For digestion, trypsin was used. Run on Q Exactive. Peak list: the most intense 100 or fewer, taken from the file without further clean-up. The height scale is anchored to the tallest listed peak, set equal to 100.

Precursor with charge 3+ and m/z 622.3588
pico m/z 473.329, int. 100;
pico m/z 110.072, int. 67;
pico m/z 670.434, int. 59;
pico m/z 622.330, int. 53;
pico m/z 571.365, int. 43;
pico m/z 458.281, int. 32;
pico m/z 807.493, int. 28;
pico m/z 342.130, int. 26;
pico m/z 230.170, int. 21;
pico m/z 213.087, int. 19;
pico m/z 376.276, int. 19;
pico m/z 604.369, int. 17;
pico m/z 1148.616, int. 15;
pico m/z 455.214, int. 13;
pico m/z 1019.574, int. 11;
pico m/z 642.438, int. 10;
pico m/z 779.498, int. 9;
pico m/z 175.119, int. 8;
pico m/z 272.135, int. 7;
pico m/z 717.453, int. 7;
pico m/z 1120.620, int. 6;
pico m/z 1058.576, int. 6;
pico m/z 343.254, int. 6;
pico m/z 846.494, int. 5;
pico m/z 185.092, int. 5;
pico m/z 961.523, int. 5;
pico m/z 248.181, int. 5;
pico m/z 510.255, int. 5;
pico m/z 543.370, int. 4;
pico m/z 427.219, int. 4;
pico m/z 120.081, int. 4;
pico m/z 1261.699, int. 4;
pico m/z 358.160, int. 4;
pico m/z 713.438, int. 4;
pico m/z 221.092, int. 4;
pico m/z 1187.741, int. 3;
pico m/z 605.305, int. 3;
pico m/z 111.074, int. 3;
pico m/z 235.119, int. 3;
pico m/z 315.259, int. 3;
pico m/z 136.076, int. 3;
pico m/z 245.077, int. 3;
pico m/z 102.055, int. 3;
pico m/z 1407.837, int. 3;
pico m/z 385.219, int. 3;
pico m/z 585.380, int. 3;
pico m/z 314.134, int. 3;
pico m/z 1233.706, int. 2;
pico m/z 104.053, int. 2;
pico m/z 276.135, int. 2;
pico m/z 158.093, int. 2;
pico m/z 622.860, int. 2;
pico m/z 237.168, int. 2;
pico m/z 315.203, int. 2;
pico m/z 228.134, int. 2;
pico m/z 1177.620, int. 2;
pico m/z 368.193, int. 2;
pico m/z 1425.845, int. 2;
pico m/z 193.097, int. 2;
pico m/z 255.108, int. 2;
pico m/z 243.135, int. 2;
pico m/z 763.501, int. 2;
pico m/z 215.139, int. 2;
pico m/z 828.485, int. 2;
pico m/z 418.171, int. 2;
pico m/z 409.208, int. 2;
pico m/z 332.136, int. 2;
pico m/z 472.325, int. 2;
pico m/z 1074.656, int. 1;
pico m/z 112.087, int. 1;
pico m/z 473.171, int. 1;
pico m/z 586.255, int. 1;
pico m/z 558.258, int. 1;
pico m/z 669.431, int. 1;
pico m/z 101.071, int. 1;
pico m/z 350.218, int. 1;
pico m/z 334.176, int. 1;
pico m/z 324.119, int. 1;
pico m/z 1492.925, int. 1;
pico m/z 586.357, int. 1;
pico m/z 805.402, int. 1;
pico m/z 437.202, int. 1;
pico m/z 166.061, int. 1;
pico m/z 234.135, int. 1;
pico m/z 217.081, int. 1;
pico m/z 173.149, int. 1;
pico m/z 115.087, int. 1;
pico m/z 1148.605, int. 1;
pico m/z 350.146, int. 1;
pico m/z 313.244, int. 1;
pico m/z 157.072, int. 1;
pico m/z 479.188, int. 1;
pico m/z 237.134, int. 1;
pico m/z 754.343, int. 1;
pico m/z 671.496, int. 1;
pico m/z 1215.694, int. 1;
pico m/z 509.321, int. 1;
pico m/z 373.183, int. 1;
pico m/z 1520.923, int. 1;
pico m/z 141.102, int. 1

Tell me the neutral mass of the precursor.
Applying (m/z − 1.00728) × 3 yields 1864.055 Da.

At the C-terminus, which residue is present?
K, lysine.

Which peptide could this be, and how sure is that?
1. [TMT6plex]-IDLVHPDELMPK[TMT6plex] - near certain, 99%

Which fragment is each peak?
102.055 E immonium | 104.053 M immonium | 110.072 H immonium | 111.074 H immonium isotope | 185.092 int(PD-CO) | 213.087 int(PD) | 215.139 int(EL-CO) | 217.081 int(DE-CO) | 230.170 whole tag | 235.119 int(HP) | 237.134 int(VH) | 237.168 y2++ | 243.135 int(EL) | 245.077 int(DE) | 315.259 a1 | 324.119 int(PDE-H2O) | 342.130 int(PDE) | 343.254 b1 | 350.146 int(HPD) | 350.218 int(LVH) | 358.160 int(DEL) | 376.276 y1 | 455.214 int(PDEL) | 458.281 b2 | 473.329 y2 | 479.188 int(HPDE) | 543.370 a3 | 571.365 b3 | 586.255 int(PDELM) | 586.357 y3-H2O | 604.369 y3 | 642.438 a4 | 670.434 b4 | 717.453 y4 | 779.498 a5 | 807.493 b5 | 828.485 y5-H2O | 846.494 y5 | 961.523 y6 | 1019.574 b7 | 1058.576 y7 | 1120.620 a8 | 1148.616 b8 | 1177.620 y8-H2O | 1233.706 a9 | 1261.699 b9

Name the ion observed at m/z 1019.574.
The ion b7 gives the peak at m/z 1019.574; it corresponds to the first 7 residues (IDLVHPD), charge 1+.